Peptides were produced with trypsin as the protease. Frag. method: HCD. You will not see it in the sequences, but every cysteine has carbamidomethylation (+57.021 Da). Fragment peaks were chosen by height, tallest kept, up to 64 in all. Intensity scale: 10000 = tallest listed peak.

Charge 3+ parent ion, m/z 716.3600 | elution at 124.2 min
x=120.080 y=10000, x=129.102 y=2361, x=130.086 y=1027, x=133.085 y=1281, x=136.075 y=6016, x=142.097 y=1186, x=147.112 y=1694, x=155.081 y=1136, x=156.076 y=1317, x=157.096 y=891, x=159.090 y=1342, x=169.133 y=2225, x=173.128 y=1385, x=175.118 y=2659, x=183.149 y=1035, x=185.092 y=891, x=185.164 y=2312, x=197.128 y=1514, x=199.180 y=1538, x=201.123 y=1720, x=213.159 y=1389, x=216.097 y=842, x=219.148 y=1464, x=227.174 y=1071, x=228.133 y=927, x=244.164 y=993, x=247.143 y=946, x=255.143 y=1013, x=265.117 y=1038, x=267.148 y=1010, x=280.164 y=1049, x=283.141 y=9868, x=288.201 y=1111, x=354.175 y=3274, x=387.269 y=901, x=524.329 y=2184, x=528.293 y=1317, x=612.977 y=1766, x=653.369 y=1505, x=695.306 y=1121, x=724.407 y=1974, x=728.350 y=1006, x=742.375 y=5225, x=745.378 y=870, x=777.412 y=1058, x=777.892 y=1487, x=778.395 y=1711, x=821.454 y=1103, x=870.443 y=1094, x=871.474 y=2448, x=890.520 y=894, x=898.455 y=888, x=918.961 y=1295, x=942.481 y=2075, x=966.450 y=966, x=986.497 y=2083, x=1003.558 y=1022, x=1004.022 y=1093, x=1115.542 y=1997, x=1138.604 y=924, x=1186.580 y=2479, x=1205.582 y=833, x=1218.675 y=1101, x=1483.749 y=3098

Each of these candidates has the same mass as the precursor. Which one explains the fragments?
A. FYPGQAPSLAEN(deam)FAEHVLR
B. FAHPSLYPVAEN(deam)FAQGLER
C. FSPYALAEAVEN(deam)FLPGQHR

A fits best.

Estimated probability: 90%
Labelled peaks: Imm-F = 120.080; Imm-Y = 136.075; int. PG = 155.081; int. PS-CO = 157.096; int. SL-CO = 173.128; y1 = 175.118; int. PS = 185.092; int. VL-CO = 185.164; int. SL = 201.123; int. VL = 213.159; a2 = 283.141; y2 = 288.201; int. PGQA = 354.175; y3 = 387.269; y4 = 524.329; y17+++ = 612.977; y5 = 653.369; y6 = 724.407; y13++ = 742.375; y14++ = 777.892; y14++ iso1 = 778.395; y16++ = 870.443; y7 = 871.474; y17++ = 918.961; y8 = 986.497; y9 = 1115.542; y10 = 1186.580; y13 = 1483.749